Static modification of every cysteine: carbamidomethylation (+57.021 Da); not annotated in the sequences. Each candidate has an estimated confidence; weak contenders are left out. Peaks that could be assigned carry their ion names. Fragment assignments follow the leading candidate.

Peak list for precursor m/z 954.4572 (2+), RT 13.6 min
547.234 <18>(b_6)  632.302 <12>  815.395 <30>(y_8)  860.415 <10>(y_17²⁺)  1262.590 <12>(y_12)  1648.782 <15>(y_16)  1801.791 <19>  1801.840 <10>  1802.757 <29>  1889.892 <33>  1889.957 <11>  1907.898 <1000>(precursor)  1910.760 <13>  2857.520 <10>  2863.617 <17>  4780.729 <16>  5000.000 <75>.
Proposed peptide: STAATDVN[Deamidated]GFKPSGSENPK
How sure: 0.80
Competing matches: anything else [0.20]

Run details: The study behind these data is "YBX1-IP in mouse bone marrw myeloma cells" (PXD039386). The sample was prepared from Mus musculus. Sample details: material: bone marrow myeloma cells; treatment: immunoprecipitation with anti-YBX1 antibody; extract: YBX1 immunoprecipitate, in-gel trypsin digest. Proteolysis was carried out with trypsin. The instrument in this experiment was Q Exactive HF; ions were fragmented by CID.